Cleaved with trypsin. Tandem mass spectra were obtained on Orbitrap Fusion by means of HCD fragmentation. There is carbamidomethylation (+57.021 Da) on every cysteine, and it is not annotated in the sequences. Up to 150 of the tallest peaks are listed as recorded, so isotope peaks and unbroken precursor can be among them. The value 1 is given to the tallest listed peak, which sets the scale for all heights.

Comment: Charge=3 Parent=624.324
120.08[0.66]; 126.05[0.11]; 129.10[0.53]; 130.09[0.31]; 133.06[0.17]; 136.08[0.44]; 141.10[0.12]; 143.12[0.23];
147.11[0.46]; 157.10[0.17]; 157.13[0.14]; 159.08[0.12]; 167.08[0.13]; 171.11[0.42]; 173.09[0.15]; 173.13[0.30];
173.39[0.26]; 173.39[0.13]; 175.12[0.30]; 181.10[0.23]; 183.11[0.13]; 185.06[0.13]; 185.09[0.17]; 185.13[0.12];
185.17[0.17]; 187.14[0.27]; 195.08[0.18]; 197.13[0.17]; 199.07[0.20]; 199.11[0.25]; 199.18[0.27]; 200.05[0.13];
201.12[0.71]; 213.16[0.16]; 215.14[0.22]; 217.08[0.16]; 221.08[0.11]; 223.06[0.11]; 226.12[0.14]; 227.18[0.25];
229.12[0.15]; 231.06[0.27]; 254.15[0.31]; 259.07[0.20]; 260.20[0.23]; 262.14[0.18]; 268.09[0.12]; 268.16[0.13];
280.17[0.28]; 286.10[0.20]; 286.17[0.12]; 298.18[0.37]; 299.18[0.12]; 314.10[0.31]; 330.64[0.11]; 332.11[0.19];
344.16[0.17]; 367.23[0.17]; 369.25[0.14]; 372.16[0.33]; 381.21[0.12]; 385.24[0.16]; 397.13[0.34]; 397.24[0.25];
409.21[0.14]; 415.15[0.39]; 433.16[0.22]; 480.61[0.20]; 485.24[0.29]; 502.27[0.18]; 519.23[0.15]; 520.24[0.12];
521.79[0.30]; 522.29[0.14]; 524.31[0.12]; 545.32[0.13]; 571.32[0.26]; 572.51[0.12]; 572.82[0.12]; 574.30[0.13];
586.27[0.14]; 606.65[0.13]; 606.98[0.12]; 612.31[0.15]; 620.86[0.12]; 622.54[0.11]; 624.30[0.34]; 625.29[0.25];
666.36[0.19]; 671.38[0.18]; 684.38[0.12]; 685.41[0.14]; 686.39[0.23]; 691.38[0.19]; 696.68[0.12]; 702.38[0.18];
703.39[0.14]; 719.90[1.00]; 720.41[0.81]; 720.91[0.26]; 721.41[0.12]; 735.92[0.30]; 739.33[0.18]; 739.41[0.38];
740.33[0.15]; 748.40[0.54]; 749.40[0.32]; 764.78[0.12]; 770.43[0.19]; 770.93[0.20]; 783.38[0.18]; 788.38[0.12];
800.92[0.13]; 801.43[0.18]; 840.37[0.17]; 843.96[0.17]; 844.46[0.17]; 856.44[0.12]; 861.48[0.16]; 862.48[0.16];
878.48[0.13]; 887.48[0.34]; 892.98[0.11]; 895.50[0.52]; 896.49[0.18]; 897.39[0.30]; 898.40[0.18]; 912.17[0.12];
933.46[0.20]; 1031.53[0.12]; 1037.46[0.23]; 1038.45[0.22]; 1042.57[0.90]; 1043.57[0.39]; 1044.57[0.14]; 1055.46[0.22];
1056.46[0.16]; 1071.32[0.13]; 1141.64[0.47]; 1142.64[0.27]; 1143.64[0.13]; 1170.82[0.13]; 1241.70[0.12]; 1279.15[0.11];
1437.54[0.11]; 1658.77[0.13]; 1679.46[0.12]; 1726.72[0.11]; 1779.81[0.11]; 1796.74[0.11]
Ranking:
1. DDTTPTVVFGVNHDILK: high, 99%
Modifications: none
Monoisotopic mass: 1869.9472 Da
Share of listed intensity explained: 35%
Bond coverage: 12 of 16
Neutral mass: 1869.950 Da
Order taken from the database: G10-V11, N12-D14
Annotation: imm(F) (120.08); y1-H2O (129.10); y1-NH3 (130.09); y1 (147.11); y3²⁺ (187.14); b2 (231.06); y2 (260.20); internal-PTV-H2O (280.17); internal-PTV (298.18); internal-PTV 13C (299.18); b3-H2O (314.10); b3 (332.11); internal-PTVV (397.24); b4-H2O (415.15); b4 (433.16); y9²⁺ (521.79); y9²⁺ 13C (522.29); y10²⁺ (571.32); y11²⁺ (620.86); y12²⁺ (671.38); y13²⁺ (719.90); y13²⁺ 13C (720.41); y13²⁺ 13C2 (720.91); y13²⁺ 13C3 (721.41); y6 (739.41); y14²⁺ (770.43); y14²⁺ 13C (770.93); y8 (895.50); y9 (1042.57); y9 13C (1043.57); y9 13C2 (1044.57); y10 (1141.64); y10 13C (1142.64); y10 13C2 (1143.64)
Likely also present: QM[+15.9949]LLLSLGTGTNSEFDK, 3+, precursor 623.98. Ions: y2 (262.14); y3 (409.21); b4 (502.27); y5 (625.29); b6 (702.38); y6 (739.33); y7 (840.37); y8 (897.39); y10 (1055.46)